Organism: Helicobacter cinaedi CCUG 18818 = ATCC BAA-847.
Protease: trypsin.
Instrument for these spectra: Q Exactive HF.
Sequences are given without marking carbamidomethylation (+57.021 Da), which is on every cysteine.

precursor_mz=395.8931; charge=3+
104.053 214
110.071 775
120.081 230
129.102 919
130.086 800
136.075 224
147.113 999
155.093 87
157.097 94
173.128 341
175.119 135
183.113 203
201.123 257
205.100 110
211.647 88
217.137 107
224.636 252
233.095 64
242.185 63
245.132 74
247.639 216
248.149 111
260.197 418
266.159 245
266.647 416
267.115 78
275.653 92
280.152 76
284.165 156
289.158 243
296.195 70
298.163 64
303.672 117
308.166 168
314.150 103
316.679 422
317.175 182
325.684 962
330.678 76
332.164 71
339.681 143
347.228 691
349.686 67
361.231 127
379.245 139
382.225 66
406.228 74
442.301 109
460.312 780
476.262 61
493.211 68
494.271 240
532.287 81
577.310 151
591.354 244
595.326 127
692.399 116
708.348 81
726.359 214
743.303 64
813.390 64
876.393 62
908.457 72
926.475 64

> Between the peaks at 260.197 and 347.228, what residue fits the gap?
The spacing comes out at 87.031. That corresponds to serine (S), residue mass 87.032.

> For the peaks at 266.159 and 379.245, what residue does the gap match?
The gap comes to 113.086. The residue that fits is leucine or isoleucine (L/I), residue mass 113.084.

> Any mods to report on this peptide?
No, none to report.

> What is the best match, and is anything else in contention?
HKLDTMLSIK
Confidence: secure, 99%

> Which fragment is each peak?
104.053 imm. M, 110.071 imm. H, 129.102 y(1)-H2O, 130.086 y(1)-NH3, 147.113 y(1), 173.128 internal-LS-CO, 183.113 internal-LS-H2O, 201.123 internal-LS, 205.100 internal-TM-CO, 217.137 internal-ML-CO, 233.095 internal-TM, 242.185 y(2)-H2O, 245.132 internal-ML, 247.639 b(4)^2+, 248.149 b(2)-H2O, 260.197 y(2), 266.159 b(2), 289.158 b(5)-H2O^2+, 298.163 b(5)^2+, 314.150 internal-MLS-H2O, 332.164 internal-MLS, 347.228 y(3), 361.231 b(3)-H2O, 379.245 b(3), 442.301 y(4)-H2O, 460.312 y(4), 476.262 b(4)-H2O, 494.271 b(4), 577.310 b(5)-H2O, 591.354 y(5), 692.399 y(6), 708.348 b(6)-H2O, 726.359 b(6), 908.457 b(8)-H2O, 926.475 b(8)

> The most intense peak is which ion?
The ion y(1) gives the peak at m/z 147.113; it corresponds to the last residue (K), charge 1+.

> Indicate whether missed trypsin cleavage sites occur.
After K2; 1 in total.